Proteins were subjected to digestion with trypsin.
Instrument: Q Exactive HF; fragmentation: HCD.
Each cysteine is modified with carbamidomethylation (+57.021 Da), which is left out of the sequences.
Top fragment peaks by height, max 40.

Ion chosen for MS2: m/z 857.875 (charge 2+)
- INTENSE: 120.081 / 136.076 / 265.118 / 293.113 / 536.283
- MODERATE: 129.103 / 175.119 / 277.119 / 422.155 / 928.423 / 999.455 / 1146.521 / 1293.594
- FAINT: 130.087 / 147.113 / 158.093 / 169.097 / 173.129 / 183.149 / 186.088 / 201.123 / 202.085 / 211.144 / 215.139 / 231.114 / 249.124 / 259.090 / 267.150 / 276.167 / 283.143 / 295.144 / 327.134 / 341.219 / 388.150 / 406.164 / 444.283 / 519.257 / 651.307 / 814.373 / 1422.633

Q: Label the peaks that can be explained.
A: y4 (536.283); imm. Y (136.076); b2 (293.113); a2 (265.118); imm. F (120.081); y8 (999.455); y9 (1146.521); b3 (422.155); y1 (175.119); y7 (928.423); y10 (1293.594); internal-EF (277.119); internal-EE (259.090); y4-NH3 (519.257); y11 (1422.633); y5 (651.307); internal-EF-CO (249.124); internal-EEF (406.164); y6 (814.373); internal-AN (186.088); internal-FF-CO (267.150); y1-NH3 (158.093); internal-EEF-H2O (388.150); internal-FF (295.144); y2 (276.167)

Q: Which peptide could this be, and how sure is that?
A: YEEFFANYDPYTR
Certainty: 99%

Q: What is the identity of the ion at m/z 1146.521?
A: m/z 1146.521 represents y9, namely the last 9 residues (FANYDPYTR), charge 1+.

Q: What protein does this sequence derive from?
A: Mitochondrial cytochrome c oxidase subunit VIc/VIIs domain-containing protein (CELE_Y111B2A.2, Q9BHL9, Caenorhabditis elegans), residues 41 to 53.

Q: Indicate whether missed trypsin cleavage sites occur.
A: Zero.